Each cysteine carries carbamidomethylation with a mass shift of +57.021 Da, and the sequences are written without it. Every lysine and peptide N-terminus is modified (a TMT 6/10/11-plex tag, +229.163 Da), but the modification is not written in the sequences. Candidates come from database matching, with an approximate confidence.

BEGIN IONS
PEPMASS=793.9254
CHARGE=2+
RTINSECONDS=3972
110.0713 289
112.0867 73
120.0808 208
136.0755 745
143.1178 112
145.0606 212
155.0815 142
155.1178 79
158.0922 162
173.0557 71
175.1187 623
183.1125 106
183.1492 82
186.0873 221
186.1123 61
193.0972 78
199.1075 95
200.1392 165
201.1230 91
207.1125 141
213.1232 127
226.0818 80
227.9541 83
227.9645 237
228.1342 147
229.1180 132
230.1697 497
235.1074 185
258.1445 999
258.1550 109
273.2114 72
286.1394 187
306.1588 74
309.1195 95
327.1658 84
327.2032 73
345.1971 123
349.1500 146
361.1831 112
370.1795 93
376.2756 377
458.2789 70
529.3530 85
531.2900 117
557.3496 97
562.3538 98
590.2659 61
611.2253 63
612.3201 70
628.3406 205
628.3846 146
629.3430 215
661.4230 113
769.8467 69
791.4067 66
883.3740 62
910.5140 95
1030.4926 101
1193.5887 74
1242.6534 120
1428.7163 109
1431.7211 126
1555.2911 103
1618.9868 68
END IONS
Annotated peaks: {"175.12": "y1+ +R", "306.16": "y2+ +M", "1030.49": "y9+", "1242.65": "y11+ +LV", "345.20": "b1+ +D", "458.28": "b2+ +L", "557.35": "b3+ +V", "628.38": "b4+ +A", "910.51": "b7+ +APN", "158.09": "y1-NH3+", "529.35": "a3+", "112.09": "imm. R-NH3", "230.17": "whole tag"}
Best candidate: DLVAAPNLEEMR
Chance of being right: 99%
Mods: only the fixed ones | Elemental formula: C65[13C]4H116N17[15N]O22S | Calculated monoisotopic mass: 1585.8337 Da | Intensity explained: 22% | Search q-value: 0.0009 | Observed mass: 1585.836 Da | Residues the ladder does not order: A5-N7, L8-E10

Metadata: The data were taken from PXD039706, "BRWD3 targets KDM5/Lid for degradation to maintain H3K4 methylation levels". Biological source: Drosophila melanogaster. The sample: material: embryos; time: 18-24 h after egg laying; extract: anti-HA immunoprecipitation; mixed conditions: BRWD3-HA IP and Oregon-R control IP, 3 replicates each. Enzyme: trypsin. Peptides were fragmented with HCD and the spectra were recorded on Orbitrap Fusion.